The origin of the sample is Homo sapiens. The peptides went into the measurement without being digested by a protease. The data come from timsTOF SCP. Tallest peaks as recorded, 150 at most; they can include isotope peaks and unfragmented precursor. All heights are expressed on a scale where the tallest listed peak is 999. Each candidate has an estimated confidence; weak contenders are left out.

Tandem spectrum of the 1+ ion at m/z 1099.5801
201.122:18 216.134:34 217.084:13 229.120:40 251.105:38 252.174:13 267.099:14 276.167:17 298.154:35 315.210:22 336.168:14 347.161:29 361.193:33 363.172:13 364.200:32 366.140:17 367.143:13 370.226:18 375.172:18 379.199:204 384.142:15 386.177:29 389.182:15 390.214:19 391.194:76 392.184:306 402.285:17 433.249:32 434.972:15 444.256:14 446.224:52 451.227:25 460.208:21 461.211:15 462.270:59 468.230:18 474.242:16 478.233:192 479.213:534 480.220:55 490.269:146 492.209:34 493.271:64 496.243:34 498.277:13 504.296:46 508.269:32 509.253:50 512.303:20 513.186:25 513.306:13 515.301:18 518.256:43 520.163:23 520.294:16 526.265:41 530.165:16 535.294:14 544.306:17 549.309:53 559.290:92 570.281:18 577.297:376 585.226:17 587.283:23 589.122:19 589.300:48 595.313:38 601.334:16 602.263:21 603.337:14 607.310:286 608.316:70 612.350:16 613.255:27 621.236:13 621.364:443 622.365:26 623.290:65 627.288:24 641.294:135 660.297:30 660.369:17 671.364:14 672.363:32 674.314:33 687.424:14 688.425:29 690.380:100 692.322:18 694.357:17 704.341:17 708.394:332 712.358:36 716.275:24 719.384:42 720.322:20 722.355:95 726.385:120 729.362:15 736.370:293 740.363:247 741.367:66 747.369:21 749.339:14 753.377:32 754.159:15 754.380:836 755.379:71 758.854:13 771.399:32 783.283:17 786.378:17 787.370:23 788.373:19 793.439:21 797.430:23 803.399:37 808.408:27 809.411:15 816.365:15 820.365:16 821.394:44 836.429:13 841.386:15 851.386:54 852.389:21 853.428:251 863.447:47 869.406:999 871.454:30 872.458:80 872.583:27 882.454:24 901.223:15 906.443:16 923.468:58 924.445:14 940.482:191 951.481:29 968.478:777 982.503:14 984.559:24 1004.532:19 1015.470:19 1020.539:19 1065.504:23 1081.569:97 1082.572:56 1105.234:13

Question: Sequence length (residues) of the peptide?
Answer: Residues: 9.

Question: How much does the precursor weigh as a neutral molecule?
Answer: In daltons, 1098.573, from (m/z − 1.00728) × 1.

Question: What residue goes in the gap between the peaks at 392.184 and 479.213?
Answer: The spacing of 87.029 matches serine (S), whose residue mass is 87.032.

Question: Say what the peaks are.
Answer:
m/z 869.406: b(7)
m/z 754.380: b(6)
m/z 968.478: b(8)
m/z 479.213: b(4)
m/z 621.364: y(5)
m/z 708.394: y(6)
m/z 392.184: b(3)
m/z 736.370: b(6)-H2O
m/z 607.310: b(5)
m/z 379.199: internal-YSK
m/z 478.233: internal-SKFD
m/z 940.482: a(8)
m/z 490.269: internal-KFDV
m/z 726.385: a(6)
m/z 690.380: y(6)-H2O
m/z 1081.569: parent-H2O
m/z 391.194: internal-KFD
m/z 755.379: b(6)+i
m/z 608.316: b(5)+i
m/z 493.271: y(4)
m/z 1082.572: parent-H2O+i
m/z 480.220: b(4)+i
m/z 851.386: b(7)-H2O
m/z 589.300: b(5)-H2O
m/z 526.265: internal-YSKF
m/z 229.120: b(2)
m/z 251.105: internal-YS
m/z 216.134: internal-SK
m/z 361.193: internal-YSK-H2O
m/z 871.454: y(7)
m/z 622.365: y(5)+i
m/z 451.227: a(4)
m/z 984.559: y(8)
m/z 852.389: b(7)-H2O+i
m/z 201.122: a(2)
m/z 276.167: internal-KF

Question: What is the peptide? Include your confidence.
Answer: DIYSKFDVI (prob. 99%)

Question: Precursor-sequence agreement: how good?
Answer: The expected m/z is 1099.5670, making the error +11.9 ppm.

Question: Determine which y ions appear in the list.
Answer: y4, y5, y6, y7 and y8.